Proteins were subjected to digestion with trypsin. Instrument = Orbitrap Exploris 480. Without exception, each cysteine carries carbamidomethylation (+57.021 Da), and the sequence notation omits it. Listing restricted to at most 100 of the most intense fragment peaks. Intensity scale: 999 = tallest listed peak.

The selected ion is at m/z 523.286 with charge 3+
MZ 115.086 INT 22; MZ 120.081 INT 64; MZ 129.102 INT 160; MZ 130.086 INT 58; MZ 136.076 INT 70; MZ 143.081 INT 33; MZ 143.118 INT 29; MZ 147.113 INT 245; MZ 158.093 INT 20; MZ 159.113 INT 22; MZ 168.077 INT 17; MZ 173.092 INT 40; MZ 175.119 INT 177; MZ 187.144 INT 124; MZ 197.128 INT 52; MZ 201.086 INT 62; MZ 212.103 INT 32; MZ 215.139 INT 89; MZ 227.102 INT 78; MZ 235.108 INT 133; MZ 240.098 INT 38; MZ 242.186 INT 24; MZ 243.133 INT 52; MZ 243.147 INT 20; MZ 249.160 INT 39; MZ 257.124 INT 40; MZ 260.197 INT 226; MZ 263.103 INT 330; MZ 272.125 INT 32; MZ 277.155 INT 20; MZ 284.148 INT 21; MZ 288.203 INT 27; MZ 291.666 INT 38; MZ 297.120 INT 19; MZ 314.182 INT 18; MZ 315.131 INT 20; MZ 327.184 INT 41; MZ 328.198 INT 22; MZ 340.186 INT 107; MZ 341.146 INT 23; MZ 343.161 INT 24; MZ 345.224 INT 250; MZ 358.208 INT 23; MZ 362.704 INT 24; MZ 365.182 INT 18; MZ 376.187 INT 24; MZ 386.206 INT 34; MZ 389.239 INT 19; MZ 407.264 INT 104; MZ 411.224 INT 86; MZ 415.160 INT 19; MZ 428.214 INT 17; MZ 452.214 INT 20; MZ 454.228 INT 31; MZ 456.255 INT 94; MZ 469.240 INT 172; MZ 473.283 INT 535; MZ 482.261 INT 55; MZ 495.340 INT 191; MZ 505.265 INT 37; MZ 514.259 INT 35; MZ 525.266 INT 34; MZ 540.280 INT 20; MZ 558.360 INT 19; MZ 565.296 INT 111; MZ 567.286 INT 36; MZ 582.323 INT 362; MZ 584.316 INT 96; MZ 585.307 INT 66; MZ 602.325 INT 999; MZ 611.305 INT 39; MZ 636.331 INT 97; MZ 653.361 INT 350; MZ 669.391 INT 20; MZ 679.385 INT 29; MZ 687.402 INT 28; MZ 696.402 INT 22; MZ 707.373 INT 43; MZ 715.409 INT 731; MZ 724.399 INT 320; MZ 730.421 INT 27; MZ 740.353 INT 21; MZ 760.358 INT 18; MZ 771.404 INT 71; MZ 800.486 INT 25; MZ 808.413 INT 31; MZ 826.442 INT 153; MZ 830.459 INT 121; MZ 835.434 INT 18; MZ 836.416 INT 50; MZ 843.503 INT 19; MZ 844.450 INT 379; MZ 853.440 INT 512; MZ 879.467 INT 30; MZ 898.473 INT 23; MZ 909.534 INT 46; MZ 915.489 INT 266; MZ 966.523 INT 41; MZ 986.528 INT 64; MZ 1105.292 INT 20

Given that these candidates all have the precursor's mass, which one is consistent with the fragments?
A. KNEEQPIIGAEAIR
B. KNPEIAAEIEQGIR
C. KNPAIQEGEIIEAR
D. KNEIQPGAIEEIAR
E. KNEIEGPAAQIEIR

Best fit: B

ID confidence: 0.99
Assignments: 115.086 -> int. AA-CO; 143.081 -> int. AA; 158.093 -> y1-NH3; 173.092 -> int. AE-CO; 175.119 -> y1; 201.086 -> int. AE; 212.103 -> int. NP; 215.139 -> int. EI-CO; 227.102 -> int. PE; 243.133 -> int. EI; 243.147 -> b2; 272.125 -> int. AAE; 288.203 -> y2; 291.666 -> b5 2+; 297.120 -> int. EQG-H2O; 315.131 -> int. EQG; 327.184 -> b6 2+; 328.198 -> y3-NH3; 340.186 -> int. PEI; 341.146 -> int. NPE; 345.224 -> y3; 358.208 -> y6 2+; 362.704 -> b7 2+; 411.224 -> int. PEIA; 428.214 -> int. IEQG; 452.214 -> b4-NH3; 454.228 -> int. NPEI; 456.255 -> y4-NH3; 469.240 -> b4; 473.283 -> y4; 482.261 -> int. PEIAA; 565.296 -> b5-NH3; 582.323 -> b5; 584.316 -> y5-H2O; 602.325 -> y5; 611.305 -> int. PEIAAE; 636.331 -> b6-NH3; 653.361 -> b6; 696.402 -> a7; 707.373 -> b7-NH3; 715.409 -> y6; 724.399 -> b7; 826.442 -> y7-H2O; 835.434 -> b8-H2O; 836.416 -> b8-NH3; 844.450 -> y7; 853.440 -> b8; 915.489 -> y8; 966.523 -> b9; 986.528 -> y9